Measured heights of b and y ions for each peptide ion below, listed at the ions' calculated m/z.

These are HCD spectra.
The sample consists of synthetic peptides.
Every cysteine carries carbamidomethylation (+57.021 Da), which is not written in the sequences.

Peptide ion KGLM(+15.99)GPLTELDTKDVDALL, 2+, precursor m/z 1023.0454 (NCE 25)
245.186	30	y2+
299.208	30	b3+
446.243	70	b4+
503.265	40	b5+
713.401	50	b7+
758.390	180	b14++
807.924	260	b15++
814.449	50	b8+
865.438	460	b16++
874.488	160	y8+
900.956	430	b17++
943.492	240	b9+
957.498	999	b18++
958.998	40	y18++
1056.576	90	b10+
1102.599	40	y10+
1171.603	170	b11+
1272.650	60	b12+
1400.745	40	b13+

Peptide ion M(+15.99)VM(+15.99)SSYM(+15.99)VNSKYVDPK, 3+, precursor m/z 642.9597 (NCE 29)
147.113	90	y1+
244.166	999	y2+
247.111	120	b2+
359.193	20	y3+
394.146	60	b3+
621.324	30	y5+
680.334	20	y11++
723.850	20	y12++
731.274	10	b6+
767.366	60	y13++
836.451	10	y7+
840.884	90	y14++
842.357	40	b14++
878.309	20	b7+
890.418	20	y15++
950.494	20	y8+
977.378	10	b8+

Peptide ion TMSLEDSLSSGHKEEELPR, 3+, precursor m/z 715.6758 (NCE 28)
233.095	150	b2+
272.172	20	y2+
320.127	70	b3+
385.256	20	y3+
514.298	10	y4+
591.299	20	y10++
634.815	40	y11++
643.341	10	y5+
691.357	20	y12++
734.873	100	y13++
772.384	20	y6+
792.387	170	y14++
856.908	300	y15++
900.479	20	y7+
913.450	190	y16++
956.966	999	y17++
1022.486	20	y18++
1037.537	10	y8+
1094.559	10	y9+
1181.591	10	y10+
1268.623	20	y11+

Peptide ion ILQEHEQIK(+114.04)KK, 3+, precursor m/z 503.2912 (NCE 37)
147.113	509	y1+
227.175	270	b2+
275.208	430	y2+
512.799	759	y7++
517.346	599	y3+
577.320	330	y8++
630.430	240	y4+
641.349	450	y9++
697.891	999	y10++
758.488	320	y5+
878.437	230	b7+
887.531	569	y6+
1024.590	350	y7+
1153.632	260	y8+

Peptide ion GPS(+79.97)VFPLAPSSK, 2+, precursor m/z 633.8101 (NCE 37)
147.113	100	y1+
155.081	120	b2+
234.145	140	y2+
321.177	90	y3+
322.080	190	b3+
350.205	110	y7++
418.230	999	y4+
423.740	30	y8++
489.267	350	y5+
602.351	80	y6+
699.404	749	y7+
846.472	270	y8+
945.540	20	y9+

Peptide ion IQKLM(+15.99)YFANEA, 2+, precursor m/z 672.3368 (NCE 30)
219.098	159	y2+
242.150	999	b2+
333.140	372	y3+
370.245	138	b3+
404.178	128	y4+
470.752	96	b7++
483.329	234	b4+
506.270	74	b8++
563.292	96	b9++
627.813	244	b10++
630.364	393	b5+
793.428	276	b6+
940.496	287	b7+
1011.533	393	b8+
1102.524	404	y9+
1125.576	255	b9+
1230.582	138	y10+

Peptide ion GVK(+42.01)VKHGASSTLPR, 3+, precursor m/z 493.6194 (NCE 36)
157.097	240	b2+
175.119	110	y1+
193.132	10	y3++
272.172	280	y2+
287.171	30	y5++
327.203	330	b3+
346.216	30	b6++
374.727	40	b7++
385.256	140	y3+
410.245	30	b8++
426.271	20	b4+
453.761	10	b9++
463.246	879	y9++
486.303	250	y4+
527.294	260	y10++
573.336	350	y5+
576.828	160	y11++
652.870	70	b13++
660.367	619	y6+
661.881	769	y12++
731.405	260	y7+
788.426	999	y8+
819.484	20	b8+
925.485	460	y9+
1053.580	120	y10+

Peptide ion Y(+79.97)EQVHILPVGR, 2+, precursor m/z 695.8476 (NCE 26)
175.119	360	y1+
232.140	90	y2+
396.248	50	y7++
428.262	999	y4+
445.782	80	y8++
501.138	90	b3+
541.346	500	y5+
600.207	80	b4+
654.430	330	y6+
737.265	210	b5+
791.489	539	y7+
850.349	330	b6+
890.557	70	y8+
963.434	739	b7+
1159.555	90	b9+

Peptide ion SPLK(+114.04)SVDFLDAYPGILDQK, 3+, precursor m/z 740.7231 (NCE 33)
147.113	40	y1+
185.092	40	b2+
275.171	100	y2+
298.176	40	b3+
385.724	260	y7++
390.198	90	y3+
421.224	10	b7++
467.256	30	y8++
494.759	30	b8++
503.282	120	y4+
540.314	110	b4+
551.301	20	b9++
608.814	70	b10++
616.366	40	y5+
644.333	20	b11++
673.388	150	y6+
690.364	20	y12++
770.441	999	y7+
841.441	80	b7+
933.504	120	y8+
988.510	130	b8+
1004.541	60	y9+
1101.594	40	b9+
1119.568	90	y10+
1216.621	30	b10+
1232.652	10	y11+
1287.658	90	b11+
1450.721	20	b12+

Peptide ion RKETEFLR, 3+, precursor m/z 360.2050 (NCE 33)
143.105	20	b2++
175.119	999	y1+
207.627	40	b3++
285.203	140	b2+
288.203	310	y2+
333.184	20	y5++
414.246	110	b3+
435.271	569	y3+
515.294	40	b4+
564.314	230	y4+
644.336	50	b5+
665.362	70	y5+

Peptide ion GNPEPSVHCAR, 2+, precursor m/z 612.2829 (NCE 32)
172.072	70	b2+
175.119	20	y1+
246.156	10	y2+
269.124	70	b3+
321.661	10	y5++
365.177	20	y6++
398.167	30	b4+
406.187	40	y3+
413.703	549	y7++
526.751	270	y9++
543.246	90	y4+
642.314	40	y5+
729.346	50	y6+
826.399	999	y7+
955.441	60	y8+
1052.494	100	y9+